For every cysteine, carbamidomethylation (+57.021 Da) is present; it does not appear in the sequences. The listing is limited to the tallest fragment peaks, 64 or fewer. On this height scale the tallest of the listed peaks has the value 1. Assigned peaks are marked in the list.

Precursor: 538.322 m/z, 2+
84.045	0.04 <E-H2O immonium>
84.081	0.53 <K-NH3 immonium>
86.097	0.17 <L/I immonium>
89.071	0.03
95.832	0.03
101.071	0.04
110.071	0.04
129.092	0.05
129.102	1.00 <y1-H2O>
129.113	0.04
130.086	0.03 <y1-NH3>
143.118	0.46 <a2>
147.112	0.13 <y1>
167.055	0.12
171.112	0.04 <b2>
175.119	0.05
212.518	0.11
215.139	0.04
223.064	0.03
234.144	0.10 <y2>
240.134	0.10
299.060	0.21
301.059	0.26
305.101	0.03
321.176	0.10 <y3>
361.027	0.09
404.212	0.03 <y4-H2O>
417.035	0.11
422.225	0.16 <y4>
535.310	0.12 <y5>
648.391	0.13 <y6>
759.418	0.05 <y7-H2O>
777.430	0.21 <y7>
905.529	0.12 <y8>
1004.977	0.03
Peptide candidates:
  AVKEILTSSK - 0.99
Elemental formula: C47H86N12O16
Calculated monoisotopic mass: 1074.6285 Da
Share of listed intensity explained: 71%
Cleavages seen: 8 of 9
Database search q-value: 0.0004
Measured neutral mass: 1074.629 Da
Residues the ladder does not order: A1-V2

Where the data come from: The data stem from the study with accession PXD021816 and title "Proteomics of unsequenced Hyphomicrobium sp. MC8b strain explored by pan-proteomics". The sample was taken from Hyphomicrobium sp. MC8b. The peptides come from proteins digested with trypsin. Acquisition was done on Q Exactive HF.